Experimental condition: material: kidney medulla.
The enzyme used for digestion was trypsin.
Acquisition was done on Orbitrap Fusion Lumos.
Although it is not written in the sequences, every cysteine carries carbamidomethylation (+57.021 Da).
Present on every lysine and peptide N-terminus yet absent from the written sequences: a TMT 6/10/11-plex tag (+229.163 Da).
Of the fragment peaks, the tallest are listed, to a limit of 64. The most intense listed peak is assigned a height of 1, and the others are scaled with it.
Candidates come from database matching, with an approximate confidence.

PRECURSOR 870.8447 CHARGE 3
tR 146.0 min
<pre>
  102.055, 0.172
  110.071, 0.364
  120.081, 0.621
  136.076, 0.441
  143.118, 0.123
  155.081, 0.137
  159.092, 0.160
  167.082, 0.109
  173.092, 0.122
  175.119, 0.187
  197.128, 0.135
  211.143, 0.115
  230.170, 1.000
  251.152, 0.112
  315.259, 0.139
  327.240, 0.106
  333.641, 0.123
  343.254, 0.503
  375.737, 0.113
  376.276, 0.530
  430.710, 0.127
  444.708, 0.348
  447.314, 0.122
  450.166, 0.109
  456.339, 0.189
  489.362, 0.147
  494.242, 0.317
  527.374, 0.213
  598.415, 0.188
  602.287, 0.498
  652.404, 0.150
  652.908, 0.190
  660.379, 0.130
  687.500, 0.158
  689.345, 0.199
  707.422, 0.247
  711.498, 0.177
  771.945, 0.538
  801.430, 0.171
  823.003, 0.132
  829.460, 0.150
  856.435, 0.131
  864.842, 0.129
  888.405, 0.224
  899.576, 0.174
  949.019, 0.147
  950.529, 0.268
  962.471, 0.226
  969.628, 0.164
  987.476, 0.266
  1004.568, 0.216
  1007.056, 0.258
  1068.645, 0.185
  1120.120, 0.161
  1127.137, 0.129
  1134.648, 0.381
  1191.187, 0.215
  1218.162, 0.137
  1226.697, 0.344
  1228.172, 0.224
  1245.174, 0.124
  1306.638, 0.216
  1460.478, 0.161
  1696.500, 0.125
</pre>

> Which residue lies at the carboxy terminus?
K, lysine.

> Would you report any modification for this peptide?
Nope.

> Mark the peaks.
230.170 (whole tag), 771.945 (y13++), 376.276 (y1), 343.254 (b1), 1134.648 (y20++), 950.529 (y16++), 1007.056 (y17++), 707.422 (y12++), 527.374 (b3), 456.339 (b2), 598.415 (b4), 1068.645 (b8), 711.498 (b5), 102.055 (imm(E)), 969.628 (y7), 829.460 (y14++), 315.259 (a1), 864.842 (precursor-H2O+++), 447.314 (y2)

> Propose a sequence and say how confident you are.
LLAALLEDEGSSGRPLLQAAK, secure

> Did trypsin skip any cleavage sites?
No site was missed.

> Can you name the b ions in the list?
b1, b2, b3, b4, b5 and b8.

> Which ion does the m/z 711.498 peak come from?
The peak at m/z 711.498 comes from b5, that is, the first 5 residues (LLAAL), charge 1+.